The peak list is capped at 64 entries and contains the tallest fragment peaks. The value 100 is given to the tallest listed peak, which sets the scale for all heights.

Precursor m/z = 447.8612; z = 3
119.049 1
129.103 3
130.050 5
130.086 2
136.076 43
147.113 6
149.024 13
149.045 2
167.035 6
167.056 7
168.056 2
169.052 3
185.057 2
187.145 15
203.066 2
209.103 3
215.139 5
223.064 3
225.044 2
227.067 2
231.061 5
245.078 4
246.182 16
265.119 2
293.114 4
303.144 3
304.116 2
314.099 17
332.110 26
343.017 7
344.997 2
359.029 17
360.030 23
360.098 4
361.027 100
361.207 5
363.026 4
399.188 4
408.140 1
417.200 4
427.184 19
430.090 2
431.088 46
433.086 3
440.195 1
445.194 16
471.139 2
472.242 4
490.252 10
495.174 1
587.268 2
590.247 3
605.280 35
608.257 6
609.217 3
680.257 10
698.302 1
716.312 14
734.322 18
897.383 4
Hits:
#1 DDTIYEDEDVK [99%]
PTMs: none
Formula: C56H84N12O26
Theoretical neutral mass: 1340.5620 Da
Intensity explained: 52%
Species: Homo sapiens
Observed mass: 1340.562 Da
Order taken from the database: none
Fragment assignments:
y1 +K	147.113
y2 +V	246.182
y3 +D	361.207
y4 +E	490.252
y5 +D	605.280
y5++	303.144
y6 +E	734.322
y7 +Y	897.383
b2 +DD	231.061
b3 +T	332.110
b4 +I	445.194
b5 +Y	608.257
y1-H2O	129.103
y1-NH3	130.086
y4-H2O	472.242
y5-H2O	587.268
y6-H2O	716.312
y7-H2O++	440.195
b3-H2O	314.099
b4-H2O	427.184
b5-H2O	590.247
a2	203.066
a3	304.116
a4	417.200
internal TI-CO	187.145
internal TI	215.139
internal ED-H2O	227.067
internal ED	245.078
internal YE-CO	265.119
internal YE	293.114
internal YED	408.140
imm(Y)	136.076

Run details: Species sampled: Homo sapiens. Protease: trypsin. Which fragmentation method? HCD.